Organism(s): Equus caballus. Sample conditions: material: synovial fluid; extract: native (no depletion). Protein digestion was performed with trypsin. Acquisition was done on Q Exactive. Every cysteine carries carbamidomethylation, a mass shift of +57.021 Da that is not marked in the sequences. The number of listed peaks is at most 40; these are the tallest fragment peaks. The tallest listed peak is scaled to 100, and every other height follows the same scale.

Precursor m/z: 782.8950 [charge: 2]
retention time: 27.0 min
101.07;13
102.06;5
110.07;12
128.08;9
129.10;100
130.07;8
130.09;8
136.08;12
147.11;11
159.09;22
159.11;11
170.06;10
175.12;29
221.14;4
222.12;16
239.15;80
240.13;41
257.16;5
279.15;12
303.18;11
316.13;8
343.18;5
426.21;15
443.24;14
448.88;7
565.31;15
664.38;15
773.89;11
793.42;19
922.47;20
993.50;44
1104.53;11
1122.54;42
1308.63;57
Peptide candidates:
1. QKWEAEEVYVQR [99%]
Mods: none | Protein: Zinc-alpha-2-glycoprotein (AZGP1, A0A3Q2I8Y6) | Observed mass: 1563.775 Da | Residues whose order the peaks leave open: Q1-K2, Y9-V10
Interpreted peaks: y1 175.12; y2 303.18; y4 565.31; y5 664.38; y6 793.42; y7 922.47; y8 993.50; y9 1122.54; y10 1308.63; b2 257.16; b3 443.24; y9-H2O 1104.53; b2-H2O 239.15; b2-NH3 240.13; b3-NH3 426.21; a1 101.07; p-H2O++ 773.89; int WE 316.13; imm(E) 102.06; imm(Y) 136.08; imm(W) 159.09